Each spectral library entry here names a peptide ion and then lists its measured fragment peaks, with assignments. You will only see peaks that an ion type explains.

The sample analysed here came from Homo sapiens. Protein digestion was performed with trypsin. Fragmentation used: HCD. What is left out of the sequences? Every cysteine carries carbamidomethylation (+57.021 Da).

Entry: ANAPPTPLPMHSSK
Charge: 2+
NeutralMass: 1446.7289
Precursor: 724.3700
mass_to_charge: [110.0722,141.1026,169.0976,186.0880,195.1138,199.1083,234.1451,257.1248,278.1492,283.1405,296.1616,321.1777,448.7376,458.2374,490.2570,538.7807,547.7874,587.3088,596.3156,631.8333,686.3314,896.4698,997.5175,1094.5670,1191.6221]
RelativeIntensity: [0.03,0.06,0.05,0.25,0.05,0.03,0.02,0.09,0.03,0.03,0.11,0.07,0.02,0.03,0.02,0.02,0.02,0.17,1.00,0.06,0.27,0.28,0.05,0.28,0.14]
ann: ["imm. H","int(AP-CO)","int(AP)","b2","int(PP)","int(PT)","y2","b3","int(PPT-H2O)","int(NAP)","int(PPT)","y3","y8²⁺","y4","y9-H2O²⁺","y10-H2O²⁺","y10²⁺","y11-H2O²⁺","y11²⁺","y12²⁺","y6","y8","y9","y10","y11"]
Est. probability: 0.99

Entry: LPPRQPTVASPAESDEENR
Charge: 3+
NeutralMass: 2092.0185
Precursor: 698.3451
mass_to_charge: [102.0554,141.1019,169.0971,175.1190,183.1499,211.1442,289.1615,523.7222,524.2247,547.2505,749.2987,878.3466,932.5661,941.9485,949.3911,960.5676,1029.5756,1046.4393,1133.4645]
RelativeIntensity: [0.13,0.34,0.37,0.40,0.67,0.38,0.30,0.27,0.30,0.49,0.63,0.66,0.27,0.74,0.54,0.22,0.25,1.00,0.14]
ann: ["imm. E","int(PA-CO)","int(PA)","y1","a2","b2","y2","y9²⁺","y9²⁺ iso1","y4","y6","y7","a9","y17²⁺","y8","b9","b10-H2O","y9","y10"]
Est. probability: 0.99